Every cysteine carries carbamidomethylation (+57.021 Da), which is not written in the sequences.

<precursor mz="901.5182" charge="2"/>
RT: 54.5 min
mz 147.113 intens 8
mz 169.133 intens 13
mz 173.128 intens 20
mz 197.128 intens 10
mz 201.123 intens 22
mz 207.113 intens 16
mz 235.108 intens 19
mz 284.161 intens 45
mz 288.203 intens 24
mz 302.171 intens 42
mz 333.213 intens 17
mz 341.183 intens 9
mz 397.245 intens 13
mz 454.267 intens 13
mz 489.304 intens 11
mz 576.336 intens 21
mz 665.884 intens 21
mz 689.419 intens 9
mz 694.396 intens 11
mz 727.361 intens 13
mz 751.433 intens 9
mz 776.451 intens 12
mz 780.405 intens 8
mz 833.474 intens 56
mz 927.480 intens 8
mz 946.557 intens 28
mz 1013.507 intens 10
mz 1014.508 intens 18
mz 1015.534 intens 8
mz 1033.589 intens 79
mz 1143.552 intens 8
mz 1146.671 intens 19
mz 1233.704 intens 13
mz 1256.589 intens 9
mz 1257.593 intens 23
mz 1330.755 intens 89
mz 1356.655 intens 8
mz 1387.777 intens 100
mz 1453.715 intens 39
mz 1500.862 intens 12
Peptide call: SLTLGPSLSLGSISGVSVK (99%)
Neutral mass: 1801.022 Da
Peak labels:
y15 1387.777
y14 1330.755
y11 1033.589
y9 833.474
b3-H2O 284.161
b3 302.171
y10 946.557
b2 201.123
y14 2+ 665.884
y6 576.336
a2 173.128
y12 1146.671
y3 333.213
y13 1233.704
b5-H2O 454.267
b4-H2O 397.245
y8 776.451
y16 1500.862
y5 489.304
y15 2+ 694.396
y7 689.419
b8-H2O 751.433
y1 147.113

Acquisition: Source organism: Homo sapiens. Conditions of this sample: strain: HEK-293T; material: cells; genotype: Flag empty vector; treatment: anti-Flag immunoprecipitation; time: 48 h after transfection; extract: Flag M2-agarose pull-down, SDS-PAGE. Enzyme used for proteolysis: trypsin. Setup: Orbitrap Fusion Lumos, HCD.